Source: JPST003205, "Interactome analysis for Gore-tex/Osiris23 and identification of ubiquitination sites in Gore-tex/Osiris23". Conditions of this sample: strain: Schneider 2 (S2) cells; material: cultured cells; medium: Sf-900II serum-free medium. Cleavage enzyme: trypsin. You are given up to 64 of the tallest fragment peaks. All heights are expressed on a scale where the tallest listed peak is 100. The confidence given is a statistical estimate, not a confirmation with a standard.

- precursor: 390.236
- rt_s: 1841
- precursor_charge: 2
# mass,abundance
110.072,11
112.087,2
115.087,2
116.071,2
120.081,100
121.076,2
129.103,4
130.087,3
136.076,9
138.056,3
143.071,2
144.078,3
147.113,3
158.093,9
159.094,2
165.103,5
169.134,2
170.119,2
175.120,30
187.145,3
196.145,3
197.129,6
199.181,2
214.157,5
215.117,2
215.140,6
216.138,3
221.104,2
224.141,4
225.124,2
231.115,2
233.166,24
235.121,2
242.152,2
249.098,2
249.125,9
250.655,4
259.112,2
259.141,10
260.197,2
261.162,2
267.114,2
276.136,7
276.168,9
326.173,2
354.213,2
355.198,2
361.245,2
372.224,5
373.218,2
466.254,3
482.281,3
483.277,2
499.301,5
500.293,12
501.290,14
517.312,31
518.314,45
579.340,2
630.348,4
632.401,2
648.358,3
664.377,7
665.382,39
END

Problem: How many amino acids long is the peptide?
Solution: Length: 7 residues.

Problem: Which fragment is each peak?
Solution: y1 (147.113); y2 (260.197); y3 (361.245); y6 (632.401); y1-18 (129.103); y1-17 (130.087); immonium F (120.081)

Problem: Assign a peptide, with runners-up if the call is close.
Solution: FGTLTLK
Posterior probability: 90%
Could also be: n/a

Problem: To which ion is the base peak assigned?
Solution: The ion immonium F accounts for m/z 120.081: the immonium ion of phenylalanine.